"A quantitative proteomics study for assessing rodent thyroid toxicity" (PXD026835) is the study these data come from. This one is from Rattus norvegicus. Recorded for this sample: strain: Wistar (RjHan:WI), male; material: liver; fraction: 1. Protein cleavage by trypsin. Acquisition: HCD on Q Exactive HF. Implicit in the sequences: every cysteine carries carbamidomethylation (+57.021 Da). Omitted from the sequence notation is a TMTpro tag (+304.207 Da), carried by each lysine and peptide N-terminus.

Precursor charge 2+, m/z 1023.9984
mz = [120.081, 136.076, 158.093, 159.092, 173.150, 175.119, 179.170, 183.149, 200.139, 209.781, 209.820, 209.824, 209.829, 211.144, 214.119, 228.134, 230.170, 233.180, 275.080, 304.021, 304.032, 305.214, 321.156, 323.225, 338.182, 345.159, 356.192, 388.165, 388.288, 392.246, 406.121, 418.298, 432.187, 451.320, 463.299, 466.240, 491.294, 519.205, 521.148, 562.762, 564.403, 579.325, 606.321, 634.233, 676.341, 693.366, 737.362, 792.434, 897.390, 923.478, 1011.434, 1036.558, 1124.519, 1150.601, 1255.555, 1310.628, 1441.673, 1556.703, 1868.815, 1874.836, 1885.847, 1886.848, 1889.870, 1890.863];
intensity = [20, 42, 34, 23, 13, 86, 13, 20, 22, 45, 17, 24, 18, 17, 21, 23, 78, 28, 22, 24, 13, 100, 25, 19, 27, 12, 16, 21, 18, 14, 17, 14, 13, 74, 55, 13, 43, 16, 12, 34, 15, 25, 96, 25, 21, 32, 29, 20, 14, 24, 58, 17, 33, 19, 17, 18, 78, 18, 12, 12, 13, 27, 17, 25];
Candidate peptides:
1) WDMCNLMVNLQYR - very high
Modified residues: only the fixed ones
Formula: C83[13C]7H140N22[15N]2O24S3
Calculated mass: 2045.9810 Da
Error: +0.6 ppm
Matched intensity: 63%
Cleavages seen: 12 of 12
Residues the ladder does not order: none
Annotation:
305.214	intact tag
606.321	b2
175.119	y1
1441.673	y11
1011.434	b5
463.299	a1
491.294	b1
136.076	imm(Y)
158.093	y1-NH3
1124.519	b6
693.366	y5
737.362	b3
338.182	y2
579.325	y4
321.156	y2-NH3
923.478	y7
228.134	int NL
159.092	imm(W)
275.080	int CN
200.139	int NL-CO
676.341	y5-NH3
388.165	int CNL
214.119	int VN
792.434	y6
1150.601	y9
1310.628	y10
1556.703	y12
406.121	int MCN
1036.558	y8
1255.555	b7
519.205	int MCNL
356.192	int NLQ
897.390	b4
466.240	y3
345.159	int MVN
521.148	int DMCN